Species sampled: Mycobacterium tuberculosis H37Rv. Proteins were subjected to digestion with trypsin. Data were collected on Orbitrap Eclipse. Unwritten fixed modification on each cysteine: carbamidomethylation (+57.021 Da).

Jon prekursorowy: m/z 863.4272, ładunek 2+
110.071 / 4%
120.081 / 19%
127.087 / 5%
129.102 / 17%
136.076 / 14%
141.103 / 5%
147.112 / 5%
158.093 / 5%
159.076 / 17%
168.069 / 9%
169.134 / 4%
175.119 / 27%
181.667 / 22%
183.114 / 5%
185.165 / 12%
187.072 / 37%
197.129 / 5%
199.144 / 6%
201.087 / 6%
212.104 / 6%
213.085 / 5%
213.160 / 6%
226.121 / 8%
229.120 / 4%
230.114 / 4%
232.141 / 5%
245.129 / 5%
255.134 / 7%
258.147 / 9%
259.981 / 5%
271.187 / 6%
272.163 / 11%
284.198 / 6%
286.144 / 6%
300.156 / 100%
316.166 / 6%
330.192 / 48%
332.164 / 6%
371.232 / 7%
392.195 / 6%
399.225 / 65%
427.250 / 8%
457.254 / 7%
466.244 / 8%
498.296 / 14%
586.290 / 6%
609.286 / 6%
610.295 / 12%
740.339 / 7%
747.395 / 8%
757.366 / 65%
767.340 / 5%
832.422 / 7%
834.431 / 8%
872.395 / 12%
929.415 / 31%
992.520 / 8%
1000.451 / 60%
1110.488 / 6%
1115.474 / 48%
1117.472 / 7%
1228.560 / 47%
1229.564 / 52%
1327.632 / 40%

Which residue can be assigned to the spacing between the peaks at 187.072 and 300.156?
The observed gap, 113.084, agrees with the residue mass of leucine or isoleucine (L/I), 113.084.

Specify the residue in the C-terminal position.
R, arginine.

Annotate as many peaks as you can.
m/z 175.119: y1 +R
m/z 232.141: y2 +G
m/z 466.244: y4 +YA
m/z 610.295: y6 +GS
m/z 757.366: y7 +F
m/z 872.395: y8 +D
m/z 929.415: y9 +G
m/z 1000.451: y10 +A
m/z 1115.474: y11 +D
m/z 1228.560: y12 +I
m/z 1327.632: y13 +V
m/z 187.072: b2 +DA
m/z 300.156: b3 +L
m/z 399.225: b4 +V
m/z 498.296: b5 +V
m/z 158.093: y1-NH3
m/z 740.339: y7-NH3
m/z 159.076: a2
m/z 272.163: a3
m/z 371.232: a4
m/z 185.165: internal-LV-CO
m/z 199.144: internal-VV
m/z 213.160: internal-LV
m/z 229.120: internal-ID
m/z 284.198: internal-ALV
m/z 120.081: F immonium
m/z 136.076: Y immonium
m/z 1229.564: y12 iso1

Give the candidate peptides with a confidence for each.
DALVVIDAGDFGSYAGR - 0.99

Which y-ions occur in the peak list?
y1, y2, y4, y6, y7, y8, y9, y10, y11, y12 and y13.

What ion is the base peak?
m/z 300.156 corresponds to b3, i.e. the first 3 residues (DAL), charge 1+.

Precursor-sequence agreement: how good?
That is an error of +1.7 ppm, since the calculated m/z is 863.4258.